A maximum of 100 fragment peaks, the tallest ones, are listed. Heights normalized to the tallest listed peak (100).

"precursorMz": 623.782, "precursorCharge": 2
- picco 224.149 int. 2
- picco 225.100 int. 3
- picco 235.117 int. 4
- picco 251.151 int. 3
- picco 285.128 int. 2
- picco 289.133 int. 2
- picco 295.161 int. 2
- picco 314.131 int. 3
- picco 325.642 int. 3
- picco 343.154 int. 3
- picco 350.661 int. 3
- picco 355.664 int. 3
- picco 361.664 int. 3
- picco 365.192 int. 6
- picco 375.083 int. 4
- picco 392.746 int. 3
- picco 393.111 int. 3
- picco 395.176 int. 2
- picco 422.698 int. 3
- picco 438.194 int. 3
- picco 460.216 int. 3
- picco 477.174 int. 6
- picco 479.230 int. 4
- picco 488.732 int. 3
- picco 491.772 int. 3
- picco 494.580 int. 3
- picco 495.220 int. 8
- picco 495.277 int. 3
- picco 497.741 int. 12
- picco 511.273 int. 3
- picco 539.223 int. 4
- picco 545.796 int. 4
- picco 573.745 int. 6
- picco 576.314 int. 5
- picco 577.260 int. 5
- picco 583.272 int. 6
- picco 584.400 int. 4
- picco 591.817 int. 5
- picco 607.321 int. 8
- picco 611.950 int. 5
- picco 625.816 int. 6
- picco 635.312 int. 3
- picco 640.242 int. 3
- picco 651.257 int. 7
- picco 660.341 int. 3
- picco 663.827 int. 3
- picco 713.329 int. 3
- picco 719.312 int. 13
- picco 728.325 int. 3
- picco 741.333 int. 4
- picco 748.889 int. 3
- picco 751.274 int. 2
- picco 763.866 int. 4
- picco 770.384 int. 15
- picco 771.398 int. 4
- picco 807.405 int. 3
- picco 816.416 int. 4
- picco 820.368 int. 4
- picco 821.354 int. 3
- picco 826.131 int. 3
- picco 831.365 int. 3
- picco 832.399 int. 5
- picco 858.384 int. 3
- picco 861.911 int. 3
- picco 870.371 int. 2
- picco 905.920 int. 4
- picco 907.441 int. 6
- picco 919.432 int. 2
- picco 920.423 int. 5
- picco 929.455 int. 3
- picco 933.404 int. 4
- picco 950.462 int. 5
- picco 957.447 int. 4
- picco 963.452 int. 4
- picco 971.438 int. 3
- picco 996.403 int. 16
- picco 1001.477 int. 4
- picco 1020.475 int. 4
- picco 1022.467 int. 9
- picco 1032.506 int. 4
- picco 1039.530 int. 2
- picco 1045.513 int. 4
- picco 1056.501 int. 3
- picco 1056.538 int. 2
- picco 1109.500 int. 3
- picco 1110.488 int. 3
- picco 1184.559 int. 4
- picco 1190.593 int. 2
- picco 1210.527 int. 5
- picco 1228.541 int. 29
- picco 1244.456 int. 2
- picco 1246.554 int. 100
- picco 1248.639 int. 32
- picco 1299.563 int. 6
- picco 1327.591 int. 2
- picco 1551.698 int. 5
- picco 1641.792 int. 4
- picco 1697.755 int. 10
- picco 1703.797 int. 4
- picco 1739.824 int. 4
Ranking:
- HLNLEYHSSM[Oxidation], probability 0.85
Mods: oxidation on M10; Chemical formula: C53H79N15O18S; Explained intensity: 32%; Bond coverage: 7 of 9; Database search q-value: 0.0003; From protein: Isocitrate dehydrogenase [NAD] subunit, mitochondrial (Idh3b, Q91VA7); Position in protein: 334-343; Organism: Mus musculus; Residues whose order the peaks leave open: L4-E5, S9-M10
Interpreted peaks:
251.151	b2
295.161	b5-H2O²⁺
365.192	b3
477.174	y4
488.732	b8-H2O²⁺
497.741	b8²⁺
607.321	b5
640.242	y5
751.274	y6-H2O
770.384	b6
907.441	b7
996.403	y8
1109.500	y9
1246.554	precursor

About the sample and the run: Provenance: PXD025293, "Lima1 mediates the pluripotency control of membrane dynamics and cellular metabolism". The biological source of the sample is Mus musculus. The sample: treatment: proximity-dependent biotinylation of Lima1 interactors; extract: anti-biotin antibody enrichment of biotinylated peptides. Digestion was done with trypsin. Instrument = timsTOF Pro. Processing: isotope clusters collapsed and converted to charge 1; other peaks left as measured.